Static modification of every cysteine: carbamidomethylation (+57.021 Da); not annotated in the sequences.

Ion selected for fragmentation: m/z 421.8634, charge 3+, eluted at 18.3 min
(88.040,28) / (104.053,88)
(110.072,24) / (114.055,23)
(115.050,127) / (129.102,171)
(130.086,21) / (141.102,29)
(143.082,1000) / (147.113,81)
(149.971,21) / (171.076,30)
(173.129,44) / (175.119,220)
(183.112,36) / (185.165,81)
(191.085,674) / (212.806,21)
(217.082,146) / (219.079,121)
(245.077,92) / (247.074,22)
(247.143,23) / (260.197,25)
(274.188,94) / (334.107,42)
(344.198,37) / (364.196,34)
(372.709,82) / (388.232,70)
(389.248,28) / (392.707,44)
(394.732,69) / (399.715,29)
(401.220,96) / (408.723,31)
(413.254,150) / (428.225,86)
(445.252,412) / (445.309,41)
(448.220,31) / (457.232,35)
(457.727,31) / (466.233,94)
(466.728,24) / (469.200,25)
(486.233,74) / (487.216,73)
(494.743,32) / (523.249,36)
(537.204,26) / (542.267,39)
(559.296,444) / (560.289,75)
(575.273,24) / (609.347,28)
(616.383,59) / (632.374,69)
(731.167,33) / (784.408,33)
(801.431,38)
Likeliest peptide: SMDEK[GG]NGNVR
Est. probability: 99%
Formula: C48H82N18O20S
Mass error: +0.8 ppm
Backbone bonds with an ion: 8 of 9
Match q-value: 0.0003
Source protein: Protein mono-ADP-ribosyltransferase PARP14 (Parp14, Q2EMV9)
Species: Mus musculus
Neutral mass: 1262.568 Da
Stretches of unproven order: S1-M2
Peak identities: {"y1 +R": 175.119, "y2 +V": 274.188, "y3 +N": 388.232, "y4 +G": 445.252, "y5 +N": 559.296, "y6 +K[GG]": 801.431, "y6^2": 401.220, "y8^2 +DE": 523.249, "b2 +SM": 219.079, "b3 +D": 334.107, "y4-17": 428.225, "y5-17": 542.267, "y6-17": 784.408, "y6-17^2": 392.707, "y7-17^2": 457.232, "a2": 191.085, "DE-28 internal": 217.082, "DE internal": 245.077, "MD internal": 247.074, "EK[GG]N internal": 486.233, "DEK[GG] internal": 487.216, "D immonium": 88.040, "M immonium": 104.053}

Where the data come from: This one is from Mus musculus. Sample details: material: macrophages; treatment: vehicle (PBS); extract: K-ε-GG ubiquitin remnant peptide enrichment. Digest: trypsin. Acquired on Q Exactive with HCD.